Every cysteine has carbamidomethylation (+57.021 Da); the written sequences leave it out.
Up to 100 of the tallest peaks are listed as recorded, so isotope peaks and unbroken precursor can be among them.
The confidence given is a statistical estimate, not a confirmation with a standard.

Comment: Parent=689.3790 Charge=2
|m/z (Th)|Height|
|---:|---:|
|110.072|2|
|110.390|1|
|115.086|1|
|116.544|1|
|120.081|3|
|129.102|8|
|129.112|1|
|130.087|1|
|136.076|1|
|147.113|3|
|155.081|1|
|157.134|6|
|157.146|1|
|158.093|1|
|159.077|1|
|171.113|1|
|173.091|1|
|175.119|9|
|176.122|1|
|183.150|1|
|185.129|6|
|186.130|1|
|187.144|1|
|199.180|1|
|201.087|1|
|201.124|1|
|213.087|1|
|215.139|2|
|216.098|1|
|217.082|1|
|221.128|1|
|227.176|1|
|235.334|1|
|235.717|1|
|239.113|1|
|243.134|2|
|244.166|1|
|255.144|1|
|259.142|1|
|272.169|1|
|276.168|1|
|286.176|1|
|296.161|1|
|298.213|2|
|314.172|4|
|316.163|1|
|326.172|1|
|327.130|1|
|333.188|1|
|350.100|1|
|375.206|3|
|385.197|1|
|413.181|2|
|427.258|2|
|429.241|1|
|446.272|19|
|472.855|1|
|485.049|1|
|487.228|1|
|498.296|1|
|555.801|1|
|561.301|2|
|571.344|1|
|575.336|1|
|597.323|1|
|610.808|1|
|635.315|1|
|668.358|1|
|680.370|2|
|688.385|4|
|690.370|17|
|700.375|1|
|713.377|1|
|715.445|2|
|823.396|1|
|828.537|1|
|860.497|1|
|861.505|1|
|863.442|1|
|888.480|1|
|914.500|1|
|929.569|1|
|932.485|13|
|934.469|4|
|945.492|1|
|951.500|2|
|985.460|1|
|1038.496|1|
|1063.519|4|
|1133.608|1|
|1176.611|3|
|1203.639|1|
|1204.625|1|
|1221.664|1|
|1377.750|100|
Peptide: AILEAYRDLGTR
Conf.: 99%
Other candidates: nothing close
PTMs: none
Matched intensity: 70%
Cleavages seen: 9 of 11
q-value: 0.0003
Protein's organism: Brachypodium distachyon
Order not shown by the fragments: A1-I2, Y6-R7
Peak identities: 129.112: immonium R, 136.076: immonium Y, 157.134: a2, 158.093: y1-NH3, 175.119: y1, 176.122: y1 isotope, 185.129: b2, 186.130: b2 isotope, 259.142: y2-NH3, 276.168: y2, 296.161: internal LEA-H2O, 298.213: b3, 314.172: internal LEA, 316.163: y3-NH3, 333.188: y3, 427.258: b4, 429.241: y4-NH3, 446.272: y4, 498.296: b5, 561.301: y5, 597.323: y10^2+, 680.370: p-H2O^2+, 700.375: y6-NH3, 863.442: y7-NH3, 932.485: b8, 934.469: y8-NH3, 951.500: y8, 1063.519: y9-NH3, 1176.611: y10-NH3, 1203.639: b11, 1377.750: p

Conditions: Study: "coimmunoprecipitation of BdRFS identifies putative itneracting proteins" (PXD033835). The biological source of the sample is Brachypodium distachyon. Recorded for this sample: material: leaf; health: healthy; extract: co-immunoprecipitation eluate, in-gel trypsin digest. The enzyme used for digestion was trypsin. The instrument in this experiment was Q Exactive HF. The software merged each recognised isotope cluster into one peak at charge 1.